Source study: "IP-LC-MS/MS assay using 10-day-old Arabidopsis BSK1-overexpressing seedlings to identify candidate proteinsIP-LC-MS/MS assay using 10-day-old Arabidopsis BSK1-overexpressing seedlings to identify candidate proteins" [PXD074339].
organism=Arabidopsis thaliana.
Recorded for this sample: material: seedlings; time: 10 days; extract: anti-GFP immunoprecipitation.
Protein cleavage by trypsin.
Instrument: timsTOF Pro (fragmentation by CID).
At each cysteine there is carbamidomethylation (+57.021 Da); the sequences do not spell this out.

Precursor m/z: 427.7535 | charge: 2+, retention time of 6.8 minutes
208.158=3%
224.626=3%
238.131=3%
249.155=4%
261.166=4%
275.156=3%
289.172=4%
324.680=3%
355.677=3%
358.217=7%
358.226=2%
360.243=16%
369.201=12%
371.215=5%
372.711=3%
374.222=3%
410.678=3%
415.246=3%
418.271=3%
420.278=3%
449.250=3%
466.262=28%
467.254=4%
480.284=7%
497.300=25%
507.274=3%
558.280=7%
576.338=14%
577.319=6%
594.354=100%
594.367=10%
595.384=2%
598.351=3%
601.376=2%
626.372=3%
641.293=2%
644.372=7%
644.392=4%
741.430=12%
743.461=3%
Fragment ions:
- y3, 360.243
- y4, 497.300
- y4^2+, 249.155
- y5, 594.354
- y6, 741.430
- y6^2+, 371.215
- b2, 261.166
- b3, 358.217
- y5-NH3, 577.319
- y5-NH3^2+, 289.172
Peptide matches:
1. IFPHGRK	75%
Neutral mass: 853.492 Da